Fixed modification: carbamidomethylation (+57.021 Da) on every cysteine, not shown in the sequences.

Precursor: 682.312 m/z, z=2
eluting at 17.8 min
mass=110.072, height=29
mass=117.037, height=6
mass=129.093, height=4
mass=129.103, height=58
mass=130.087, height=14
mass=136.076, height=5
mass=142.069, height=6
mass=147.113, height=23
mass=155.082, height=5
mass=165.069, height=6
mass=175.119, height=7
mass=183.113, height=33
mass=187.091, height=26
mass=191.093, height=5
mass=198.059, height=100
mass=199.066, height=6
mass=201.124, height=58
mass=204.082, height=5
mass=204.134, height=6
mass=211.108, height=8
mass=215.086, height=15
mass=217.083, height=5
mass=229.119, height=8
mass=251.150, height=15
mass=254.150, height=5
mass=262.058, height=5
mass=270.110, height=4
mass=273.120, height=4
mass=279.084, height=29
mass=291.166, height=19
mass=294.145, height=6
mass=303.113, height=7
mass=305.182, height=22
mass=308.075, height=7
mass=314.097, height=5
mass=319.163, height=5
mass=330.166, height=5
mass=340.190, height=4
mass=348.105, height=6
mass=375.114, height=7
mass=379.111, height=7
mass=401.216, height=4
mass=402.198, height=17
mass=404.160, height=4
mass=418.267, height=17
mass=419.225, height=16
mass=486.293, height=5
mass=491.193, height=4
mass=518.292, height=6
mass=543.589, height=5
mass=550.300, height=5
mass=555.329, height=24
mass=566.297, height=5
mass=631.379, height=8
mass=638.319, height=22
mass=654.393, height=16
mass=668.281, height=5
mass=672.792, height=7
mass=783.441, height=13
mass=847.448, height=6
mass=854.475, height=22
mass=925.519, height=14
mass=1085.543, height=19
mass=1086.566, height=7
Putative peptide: MM(+15.99)CAAEVHLGTK - 0.75; alternatively M(+15.99)MCAAEVHLGTK - 0.25
Observed mass: 1362.609 Da
Fragment annotation, assuming the first: y1-H2O (129.103), b2 (279.084), immonium H (110.072), y5 (555.329), y1 (147.113), y8 (854.475), y3 (305.182), y10 (1085.543), y4 (418.267), y6 (654.393), y8-NH3++ (419.225), b2-CH4SO (215.086), y1-NH3 (130.087), y9 (925.519), y7 (783.441), b3-CH4SO (375.114), internal-M(+15.99)CA (379.111), internal-CAA (303.113)

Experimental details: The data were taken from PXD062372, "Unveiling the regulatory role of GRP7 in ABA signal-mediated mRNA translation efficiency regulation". The material is from Arabidopsis thaliana. Proteins were proteolysed with trypsin. Peptides were fragmented with HCD.